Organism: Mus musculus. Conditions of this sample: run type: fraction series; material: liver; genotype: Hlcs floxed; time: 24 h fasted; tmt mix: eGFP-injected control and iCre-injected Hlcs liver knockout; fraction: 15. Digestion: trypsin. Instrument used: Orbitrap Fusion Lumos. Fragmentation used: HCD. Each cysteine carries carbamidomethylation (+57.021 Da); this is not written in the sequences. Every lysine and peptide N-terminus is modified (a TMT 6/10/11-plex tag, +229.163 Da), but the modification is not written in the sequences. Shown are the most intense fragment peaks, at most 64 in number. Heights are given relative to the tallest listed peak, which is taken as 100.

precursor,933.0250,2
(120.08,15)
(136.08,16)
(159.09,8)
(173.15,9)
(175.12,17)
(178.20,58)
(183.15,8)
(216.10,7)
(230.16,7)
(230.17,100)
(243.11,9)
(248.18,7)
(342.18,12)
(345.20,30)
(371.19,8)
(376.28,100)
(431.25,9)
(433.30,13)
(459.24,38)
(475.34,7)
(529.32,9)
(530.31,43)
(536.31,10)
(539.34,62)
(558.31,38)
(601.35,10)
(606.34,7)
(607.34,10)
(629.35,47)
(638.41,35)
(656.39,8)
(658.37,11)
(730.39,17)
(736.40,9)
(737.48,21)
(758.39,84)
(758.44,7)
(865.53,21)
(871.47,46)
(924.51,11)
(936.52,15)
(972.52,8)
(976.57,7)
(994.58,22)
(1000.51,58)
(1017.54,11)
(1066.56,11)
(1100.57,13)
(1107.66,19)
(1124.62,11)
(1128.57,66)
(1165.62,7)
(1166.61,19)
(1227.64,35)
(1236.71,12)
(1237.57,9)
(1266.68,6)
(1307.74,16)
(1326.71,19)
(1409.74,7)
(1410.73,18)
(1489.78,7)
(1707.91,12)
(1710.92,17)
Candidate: DNVAELEQVVYK, probability 99%
Calculated mass: 1864.0348 Da; Error: +0.4 ppm; Intensity explained: 72%; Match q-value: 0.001; Residues whose order the peaks leave open: none
Matched peaks: Imm-Y = 136.08; tag ion = 230.17; b1 = 345.20; int LEQ = 371.19; y1 = 376.28; a2 = 431.25; b2 = 459.24; a3 = 530.31; y2 = 539.34; b3 = 558.31; a4 = 601.35; b4 = 629.35; y3 = 638.41; a5 = 730.39; y4 = 737.48; b5 = 758.39; y5 = 865.53; b6 = 871.47; prec-NH3(2+) = 924.51; a7 = 972.52; y6-H2O = 976.57; y6 = 994.58; b7 = 1000.51; a8 = 1100.57; y7 = 1107.66; b8 = 1128.57; b9 = 1227.64; y8 = 1236.71; y9 = 1307.74; b10 = 1326.71; b11 = 1489.78